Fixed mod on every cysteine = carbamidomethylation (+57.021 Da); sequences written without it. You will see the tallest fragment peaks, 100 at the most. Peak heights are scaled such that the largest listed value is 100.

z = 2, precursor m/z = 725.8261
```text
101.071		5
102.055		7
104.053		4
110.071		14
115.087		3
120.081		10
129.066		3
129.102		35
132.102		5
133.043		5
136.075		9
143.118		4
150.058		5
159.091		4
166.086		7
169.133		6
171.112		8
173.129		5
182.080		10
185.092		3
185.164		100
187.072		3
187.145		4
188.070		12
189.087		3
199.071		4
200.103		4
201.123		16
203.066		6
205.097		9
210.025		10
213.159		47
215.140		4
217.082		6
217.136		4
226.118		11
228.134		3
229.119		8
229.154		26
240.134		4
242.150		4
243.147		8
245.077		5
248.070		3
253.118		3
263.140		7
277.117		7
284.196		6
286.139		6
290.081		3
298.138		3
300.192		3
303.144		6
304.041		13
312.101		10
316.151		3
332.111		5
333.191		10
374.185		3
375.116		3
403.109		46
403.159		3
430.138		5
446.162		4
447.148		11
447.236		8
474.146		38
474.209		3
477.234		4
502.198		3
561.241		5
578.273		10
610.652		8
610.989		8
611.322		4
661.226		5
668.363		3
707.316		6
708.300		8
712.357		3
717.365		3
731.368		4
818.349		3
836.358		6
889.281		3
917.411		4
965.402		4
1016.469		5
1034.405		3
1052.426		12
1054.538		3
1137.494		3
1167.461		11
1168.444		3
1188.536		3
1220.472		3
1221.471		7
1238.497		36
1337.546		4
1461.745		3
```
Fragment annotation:
- 205.097: y1
- 333.191: y2
- 447.236: y3
- 578.273: y4
- 707.316: y5
- 836.358: y6
- 965.402: y7
- 1052.426: y8
- 1167.461: y9
- 1238.497: y10
- 213.159: b2
- 284.196: b3
- 818.349: y6-H2O
- 1221.471: y10-NH3
- 185.164: a2
- 286.139: internal-VAD
- 332.111: internal-DSE
- 374.185: internal-MNK
- 102.055: Imm-E
- 104.053: Imm-M
- 159.091: Imm-W
Proposed sequence: LVADSEEEMNKW, 0.99
Modifications: none
Mass error: -4.8 ppm
Matched intensity: 36%
Bond coverage: 10 of 11
Protein match: GRB2-associated-binding protein 1 (GAB1, Q13480)
Protein positions: 96-107

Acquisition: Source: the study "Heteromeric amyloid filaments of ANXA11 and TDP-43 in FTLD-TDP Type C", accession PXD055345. Sample organism: Homo sapiens. Sample conditions: material: prefrontal cortex, sarkosyl-insoluble filament extract; clinical group: FTLD-TDP type C; extract: sarkosyl-insoluble, chymotrypsin digest; fraction: 1. The digestion used chymotrypsin. The instrument was Q Exactive Plus, and the fragmentation method was HCD.